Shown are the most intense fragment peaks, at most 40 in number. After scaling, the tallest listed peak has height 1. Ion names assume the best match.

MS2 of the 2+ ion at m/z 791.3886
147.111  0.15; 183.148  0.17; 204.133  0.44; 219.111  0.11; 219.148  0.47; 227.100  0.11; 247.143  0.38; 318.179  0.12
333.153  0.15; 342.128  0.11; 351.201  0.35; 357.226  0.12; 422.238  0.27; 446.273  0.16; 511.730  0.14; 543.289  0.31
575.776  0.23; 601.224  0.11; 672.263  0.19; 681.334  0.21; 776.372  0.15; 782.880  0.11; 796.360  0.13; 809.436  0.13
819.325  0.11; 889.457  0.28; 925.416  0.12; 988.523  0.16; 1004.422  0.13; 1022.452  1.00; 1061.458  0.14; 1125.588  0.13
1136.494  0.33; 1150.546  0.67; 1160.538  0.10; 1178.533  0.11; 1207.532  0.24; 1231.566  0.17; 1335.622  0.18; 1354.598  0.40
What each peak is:
1022.452 → y9+
219.148 → internal-VF-CO
204.133 → y2+
1354.598 → y12+
247.143 → internal-VF
351.201 → y3+
1136.494 → y10+
543.289 → b5-NH3+
422.238 → y4+
1207.532 → y11+
681.334 → y6+
672.263 → internal-PEDC[Carbamidomethyl]VA
1231.566 → b11+
446.273 → b4+
333.153 → internal-FAN
147.111 → y1+
1061.458 → b9+
511.730 → y9++
796.360 → y7+
357.226 → b3-H2O+
318.179 → internal-VFA
342.128 → internal-PED
219.111 → internal-FA
601.224 → internal-PEDC[Carbamidomethyl]V
227.100 → internal-PE
1160.538 → b10+
Likeliest peptide: KVFANPEDC[Carbamidomethyl]VAFGK [0.99]
PTMs: carbamidomethylation on C9 | Explained intensity: 71% | Cleavages seen: 11 of 13 | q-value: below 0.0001 | Neutral mass: 1580.763 Da
Another precursor seems to contribute: SLGAEHVITEEELR (2+, m/z 791.91): y6+ 776.372, y7+ 889.457, y8+ 988.523, y9+ 1125.588

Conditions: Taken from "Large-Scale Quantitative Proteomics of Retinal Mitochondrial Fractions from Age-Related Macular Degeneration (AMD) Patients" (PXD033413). The sample under study is from Homo sapiens. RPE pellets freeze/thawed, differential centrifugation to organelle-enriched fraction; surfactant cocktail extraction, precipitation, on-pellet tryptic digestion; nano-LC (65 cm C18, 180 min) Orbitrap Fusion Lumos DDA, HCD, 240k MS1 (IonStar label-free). Experimental condition: material: retinal pigment epithelium, organelle-enriched fraction; clinical group: early AMD (Minnesota Grading System stage 2). Enzymatic digestion was performed using trypsin. Instrument: Orbitrap Fusion Lumos.